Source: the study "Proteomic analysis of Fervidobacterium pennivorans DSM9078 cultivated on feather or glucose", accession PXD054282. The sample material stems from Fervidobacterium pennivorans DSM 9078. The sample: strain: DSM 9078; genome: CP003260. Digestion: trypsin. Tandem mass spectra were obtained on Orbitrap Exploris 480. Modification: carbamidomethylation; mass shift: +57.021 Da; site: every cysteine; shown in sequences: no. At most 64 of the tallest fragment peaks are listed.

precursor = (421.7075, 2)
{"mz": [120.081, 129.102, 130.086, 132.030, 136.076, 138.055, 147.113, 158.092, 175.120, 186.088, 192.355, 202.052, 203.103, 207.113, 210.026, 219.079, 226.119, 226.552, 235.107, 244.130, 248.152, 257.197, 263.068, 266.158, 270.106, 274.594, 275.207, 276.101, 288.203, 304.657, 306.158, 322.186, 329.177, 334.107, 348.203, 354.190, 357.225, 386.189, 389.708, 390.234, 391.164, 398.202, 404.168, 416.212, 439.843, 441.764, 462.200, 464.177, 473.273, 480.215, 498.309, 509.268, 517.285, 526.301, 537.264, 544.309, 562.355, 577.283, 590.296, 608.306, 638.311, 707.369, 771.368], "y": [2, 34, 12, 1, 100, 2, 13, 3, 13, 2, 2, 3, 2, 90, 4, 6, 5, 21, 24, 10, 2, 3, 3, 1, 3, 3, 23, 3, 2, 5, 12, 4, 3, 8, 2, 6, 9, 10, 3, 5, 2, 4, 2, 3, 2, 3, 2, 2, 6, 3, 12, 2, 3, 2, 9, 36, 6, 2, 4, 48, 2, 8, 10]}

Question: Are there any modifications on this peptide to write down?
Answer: Yes, oxidation on M4.

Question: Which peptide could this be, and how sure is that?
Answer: AYAM(+15.99)DKK 0.99

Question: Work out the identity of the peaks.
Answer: 129.102 [y1-H2O], 130.086 [y1-NH3], 136.076 [immonium Y], 147.113 [y1], 207.113 [a2], 219.079 [internal-AM(+15.99)], 235.107 [b2], 244.130 [internal-DK], 257.197 [y2-H2O], 263.068 [internal-M(+15.99)D], 275.207 [y2], 304.657 [y5^2], 334.107 [internal-AM(+15.99)D], 354.190 [y6-CH4SO^2], 386.189 [y6^2], 389.708 [precursor-CH4SO^2], 390.234 [y3], 391.164 [internal-M(+15.99)DK], 462.200 [internal-AM(+15.99)DK], 473.273 [y4-CH4SO], 537.264 [y4], 544.309 [y5-CH4SO], 590.296 [y5-H2O], 608.306 [y5], 707.369 [y6-CH4SO], 771.368 [y6]

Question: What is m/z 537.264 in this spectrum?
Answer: The signal at m/z 537.264 is annotated y4: the last 4 residues (MDKK), charge 1+.

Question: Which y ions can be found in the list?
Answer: y1, y2, y3, y4, y5 and y6.